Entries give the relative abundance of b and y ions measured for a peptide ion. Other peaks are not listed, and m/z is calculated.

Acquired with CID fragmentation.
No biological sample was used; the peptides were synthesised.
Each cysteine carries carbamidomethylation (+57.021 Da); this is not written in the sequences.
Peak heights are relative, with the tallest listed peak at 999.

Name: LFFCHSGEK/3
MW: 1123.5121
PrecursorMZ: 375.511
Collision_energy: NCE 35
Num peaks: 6
261.160 110 b2
359.153 20 y6++
420.209 10 y4
432.687 999 y7++
506.221 400 y8++
557.268 20 y5

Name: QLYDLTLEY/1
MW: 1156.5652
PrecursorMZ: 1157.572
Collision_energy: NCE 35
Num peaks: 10
405.213 20 b3
520.240 70 b4
525.255 40 y4
633.324 150 b5
638.340 20 y5
734.372 220 b6
753.367 30 y6
847.456 480 b7
916.430 60 y7
976.499 999 b8

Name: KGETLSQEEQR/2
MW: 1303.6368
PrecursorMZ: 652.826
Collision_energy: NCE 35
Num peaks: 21
303.178 197 y2
315.166 82 b3
432.220 197 y3
437.219 16 b8++
445.222 33 y7++
495.746 49 y8++
501.741 82 b9++
529.298 459 b5
561.263 197 y4
588.778 344 y10++
616.330 131 b6
689.321 229 y5
744.389 82 b7
776.353 999 y6
873.431 180 b8
889.437 213 y7
990.485 426 y8
1002.474 180 b9
1119.528 229 y9
1130.532 82 b10
1176.549 704 y10

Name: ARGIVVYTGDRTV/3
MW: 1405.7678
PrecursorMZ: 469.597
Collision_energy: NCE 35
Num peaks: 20
285.167 239 b3
298.698 152 b6++
324.669 521 y6++
375.235 43 y3
380.229 391 b7++
398.251 87 b4
406.201 413 y7++
430.753 999 b8++
455.735 43 y8++
459.264 109 b9++
490.262 239 y4
497.319 456 b5
516.777 22 b10++
547.283 956 y5
594.828 87 b11++
596.388 717 b6
645.352 348 b12++
648.331 413 y6
759.451 217 b7
811.394 87 y7

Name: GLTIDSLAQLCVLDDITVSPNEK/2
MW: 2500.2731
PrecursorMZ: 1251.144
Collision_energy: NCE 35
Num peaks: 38
390.198 20 y3
487.251 240 y4
500.271 20 b5
574.283 999 y5
587.304 50 b6
665.348 20 y12++
673.352 130 y6
700.388 40 b7
745.364 20 y13++
771.425 70 b8
774.399 260 y7
865.935 20 y15++
887.483 50 y8
899.483 50 b9
901.454 40 y16++
1001.512 80 y18++
1002.510 140 y9
1012.567 120 b10
1059.025 50 y19++
1115.567 140 y20++
1117.537 270 y10
1166.091 80 y21++
1172.598 80 b11
1222.633 100 y22++
1230.621 270 y11
1271.666 40 b12
1329.690 170 y12
1384.750 90 b13
1489.720 390 y13
1499.777 80 b14
1602.804 190 y14
1614.804 50 b15
1727.888 100 b16
1730.863 150 y15
1801.900 140 y16
1828.936 60 b17
1914.984 30 y17
1928.005 410 b18

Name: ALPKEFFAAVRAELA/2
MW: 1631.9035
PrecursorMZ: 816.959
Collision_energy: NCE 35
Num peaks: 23
539.319 30 b5
559.320 100 y5
615.853 80 b11++
651.372 30 b12++
658.388 60 y6
676.372 20 y12++
686.387 40 b6
715.893 230 b13++
724.898 999 y13++
729.425 80 y7
772.435 210 b14++
781.440 40 y14++
800.462 100 y8
833.456 10 b7
904.493 20 b8
947.531 100 y9
975.530 20 b9
1074.598 50 b10
1094.599 140 y10
1223.642 130 y11
1230.699 10 b11
1351.737 10 y12
1448.790 30 y13

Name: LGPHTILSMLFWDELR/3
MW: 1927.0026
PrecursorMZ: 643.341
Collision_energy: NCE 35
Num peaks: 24
288.203 50 y2
359.680 50 y5++
410.240 10 b8++
417.246 70 y3
433.214 190 y6++
475.760 210 b9++
489.756 50 y7++
532.273 999 y4
555.276 30 y8++
598.792 40 y9++
605.836 340 b11++
619.356 30 b6
698.876 310 b12++
718.352 589 y5
732.440 30 b7
756.389 110 b13++
819.472 50 b8
820.911 70 b14++
865.420 500 y6
877.453 230 b15++
950.513 130 b9
978.504 50 y7
1063.597 150 b10
1210.665 40 b11

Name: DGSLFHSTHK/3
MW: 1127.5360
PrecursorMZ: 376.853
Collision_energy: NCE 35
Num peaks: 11
147.113 32 y1
173.056 161 b2
260.088 64 b3
305.159 161 y5++
329.153 97 b6++
378.693 193 y6++
435.235 806 y7++
472.251 129 y4
478.751 999 y8++
491.723 161 b9++
507.262 419 y9++

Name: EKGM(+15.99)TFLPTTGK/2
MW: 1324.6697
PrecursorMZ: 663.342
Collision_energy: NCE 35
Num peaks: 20
204.134 30 y2
258.145 30 b2
305.182 80 y3
315.166 20 b3
406.230 40 y4
462.202 30 b4
503.282 999 y5
563.249 40 b5
590.289 30 b11++
598.821 160 y11++
616.366 320 y6
710.318 30 b6
763.435 200 y7
823.402 170 b7
864.483 260 y8
1011.518 60 y9
1021.502 20 b9
1068.539 500 y10
1122.550 40 b10
1179.571 40 b11

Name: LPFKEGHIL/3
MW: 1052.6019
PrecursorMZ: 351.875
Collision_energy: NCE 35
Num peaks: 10
132.102 30 y1
211.144 20 b2
245.186 30 y2
308.179 20 b5++
336.689 50 b6++
405.219 70 b7++
422.240 120 y7++
461.761 190 b8++
470.766 999 y8++
696.404 10 y6

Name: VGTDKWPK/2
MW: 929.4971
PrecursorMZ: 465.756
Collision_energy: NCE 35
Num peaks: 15
147.113 59 y1
157.097 59 b2
244.166 264 y2
258.145 59 b3
373.172 353 b4
387.711 529 y6++
416.222 999 y7++
430.245 235 y3
501.267 118 b5
558.340 470 y4
673.367 176 y5
687.346 411 b6
774.414 206 y6
784.399 88 b7
831.436 235 y7